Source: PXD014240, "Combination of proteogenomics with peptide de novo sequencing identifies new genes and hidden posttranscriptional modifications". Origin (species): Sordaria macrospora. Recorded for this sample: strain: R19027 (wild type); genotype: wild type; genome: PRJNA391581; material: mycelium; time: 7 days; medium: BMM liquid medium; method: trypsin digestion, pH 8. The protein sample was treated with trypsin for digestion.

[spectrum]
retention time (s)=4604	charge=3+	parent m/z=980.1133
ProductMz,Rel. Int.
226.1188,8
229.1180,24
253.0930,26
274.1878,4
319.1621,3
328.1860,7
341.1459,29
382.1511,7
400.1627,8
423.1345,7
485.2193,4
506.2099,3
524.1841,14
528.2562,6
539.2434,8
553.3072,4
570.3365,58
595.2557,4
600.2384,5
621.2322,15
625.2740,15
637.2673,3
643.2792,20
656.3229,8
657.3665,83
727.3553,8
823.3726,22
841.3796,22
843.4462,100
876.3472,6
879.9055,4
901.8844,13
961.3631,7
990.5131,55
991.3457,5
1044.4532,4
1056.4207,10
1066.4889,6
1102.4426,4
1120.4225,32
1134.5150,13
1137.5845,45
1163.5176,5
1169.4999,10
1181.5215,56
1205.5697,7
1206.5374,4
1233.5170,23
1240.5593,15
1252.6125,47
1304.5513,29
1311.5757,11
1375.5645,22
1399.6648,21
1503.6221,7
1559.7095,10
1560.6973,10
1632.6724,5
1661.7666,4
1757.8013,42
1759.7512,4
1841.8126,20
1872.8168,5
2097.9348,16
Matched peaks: internal PQ at 226.1188 | b2 at 253.0930 | y2 at 274.1878 | internal PQD at 341.1459 | b3-H2O at 382.1511 | b3 at 400.1627 | internal C[Carbamidomethyl]FD at 423.1345 | internal PTC[Carbamidomethyl]F at 506.2099 | internal TC[Carbamidomethyl]FD at 524.1841 | b4 at 528.2562 | internal PTPQD at 539.2434 | y5-NH3 at 553.3072 | y5 at 570.3365 | internal PTC[Carbamidomethyl]FD at 621.2322 | b5-H2O at 625.2740 | b5 at 643.2792 | y6 at 657.3665 | b7-H2O at 823.3726 | b7 at 841.3796 | y7 at 843.4462 | y8 at 990.5131 | b9 at 1066.4889 | y9 at 1137.5845 | b10-H2O at 1163.5176 | b10 at 1181.5215 | b20 2+ at 1233.5170 | y10 at 1252.6125 | y11 at 1399.6648 | y12 at 1559.7095 | y14 at 1757.8013 | y15 at 1872.8168 | y17 at 2097.9348
Sequence: HDFKDPTPQDPTC[Carbamidomethyl]FDFFWSPAQVR
Confidence: very high
Elemental formula: C135H184N34O39S; Monoisotopic mass: 2937.3181 Da; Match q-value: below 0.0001; Protein match: DUF1479 domain protein (SMACR_09161, A0A8S8ZTB3); Position in protein: 312-335; Protein's organism: Sordaria macrospora; Observed mass: 2937.318 Da; Residues whose order the peaks leave open: H1-D2, P6-T7, P8-Q9, P11-T12, A21-Q22, V23-R24
Probable second peptide in the scan: DLVEQAALEDEFDM[Oxidation]YR, 2+, precursor 980.44. Ions: b2 at 229.1180 | b3 at 328.1860 | y3 at 485.2193 | b6 at 656.3229 | y8 at 1120.4225 | y10 at 1304.5513 | y13 at 1632.6724